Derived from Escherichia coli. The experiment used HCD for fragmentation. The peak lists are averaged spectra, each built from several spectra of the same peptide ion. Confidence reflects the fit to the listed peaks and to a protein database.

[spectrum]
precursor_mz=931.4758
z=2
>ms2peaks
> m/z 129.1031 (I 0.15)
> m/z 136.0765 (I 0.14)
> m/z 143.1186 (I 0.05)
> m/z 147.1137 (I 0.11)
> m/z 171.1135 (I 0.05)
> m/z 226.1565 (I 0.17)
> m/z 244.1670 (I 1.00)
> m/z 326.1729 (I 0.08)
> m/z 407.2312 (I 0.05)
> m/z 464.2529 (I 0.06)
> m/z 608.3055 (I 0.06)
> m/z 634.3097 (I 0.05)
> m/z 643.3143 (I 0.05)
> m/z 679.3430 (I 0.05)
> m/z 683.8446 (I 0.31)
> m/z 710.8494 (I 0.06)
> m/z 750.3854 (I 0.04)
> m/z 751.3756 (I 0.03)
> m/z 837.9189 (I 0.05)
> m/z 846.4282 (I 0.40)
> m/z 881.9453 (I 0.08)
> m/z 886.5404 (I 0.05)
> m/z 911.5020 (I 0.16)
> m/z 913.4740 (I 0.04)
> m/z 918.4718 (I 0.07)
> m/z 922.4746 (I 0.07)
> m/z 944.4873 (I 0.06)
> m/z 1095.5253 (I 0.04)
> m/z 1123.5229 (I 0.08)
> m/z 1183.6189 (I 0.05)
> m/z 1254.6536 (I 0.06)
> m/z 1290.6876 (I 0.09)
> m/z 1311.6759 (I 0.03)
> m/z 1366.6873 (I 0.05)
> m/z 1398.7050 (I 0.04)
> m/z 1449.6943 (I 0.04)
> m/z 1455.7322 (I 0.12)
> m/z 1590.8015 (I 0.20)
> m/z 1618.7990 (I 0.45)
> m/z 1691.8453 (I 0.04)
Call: VAPLDYREPAAAGSGYPK, 99%
PTMs: none
Formula: C84H128N22O26
Monoisotopic mass: 1860.9370 Da
Intensity explained: 86%
Assigned peaks:
y1-H2O	129.1031
imm(Y)	136.0765
a2	143.1186
y1	147.1137
b2	171.1135
y2-H2O	226.1565
y2	244.1670
internal PLD	326.1729
y3	407.2312
y4	464.2529
y6	608.3055
y7	679.3430
y13^2+	683.8446
y8	750.3854
y16-NH3^2+	837.9189
y16^2+	846.4282
y17^2+	881.9453
y10	918.4718
p-H2O^2+	922.4746
b8	944.4873
b11	1183.6189
b12	1254.6536
b13	1311.6759
y13	1366.6873
b14	1398.7050
b15	1455.7322
a16	1590.8015
b16	1618.7990
y16	1691.8453